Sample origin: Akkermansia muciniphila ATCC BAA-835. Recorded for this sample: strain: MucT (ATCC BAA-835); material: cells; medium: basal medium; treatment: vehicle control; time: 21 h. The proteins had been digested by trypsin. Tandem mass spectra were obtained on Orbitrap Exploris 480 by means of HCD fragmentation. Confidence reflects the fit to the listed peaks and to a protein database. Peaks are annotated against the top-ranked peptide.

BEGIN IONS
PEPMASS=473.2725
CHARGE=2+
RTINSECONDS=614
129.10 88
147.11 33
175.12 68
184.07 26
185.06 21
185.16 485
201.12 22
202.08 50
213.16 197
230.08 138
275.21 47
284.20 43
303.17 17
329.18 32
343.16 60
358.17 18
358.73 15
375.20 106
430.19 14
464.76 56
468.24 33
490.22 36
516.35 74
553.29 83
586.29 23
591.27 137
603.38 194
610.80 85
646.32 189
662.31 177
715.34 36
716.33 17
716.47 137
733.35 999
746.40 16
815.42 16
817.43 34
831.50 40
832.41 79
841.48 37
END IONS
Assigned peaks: y1 = 147.11; y2 = 275.21; y5 = 516.35; y6 = 603.38; y7 = 716.47; y7²⁺ = 358.73; y8 = 831.50; b2 = 230.08; b3 = 343.16; b4 = 430.19; y1-H2O = 129.10; a2 = 202.08; parent-NH3²⁺ = 464.76; int LSGA = 329.18
First choice: NDLSGAIKK [very high, 99%]
Mods: none
Monoisotopic mass: 944.5291 Da
Error: +1.4 ppm
Intensity explained: 25%
Cleavages seen: 6 of 8
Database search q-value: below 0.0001
Taxon: Akkermansia muciniphila
Observed mass: 944.530 Da
Residues the ladder does not order: G5-I7
Further peaks fit a co-eluting peptide: LVAATDAER, charge 2, m/z 473.25; its peaks: y1 = 175.12; b2 = 213.16; b3 = 284.20; y3 = 375.20; y4 = 490.22; y5 = 591.27; y6 = 662.31; y7 = 733.35; y8 = 832.41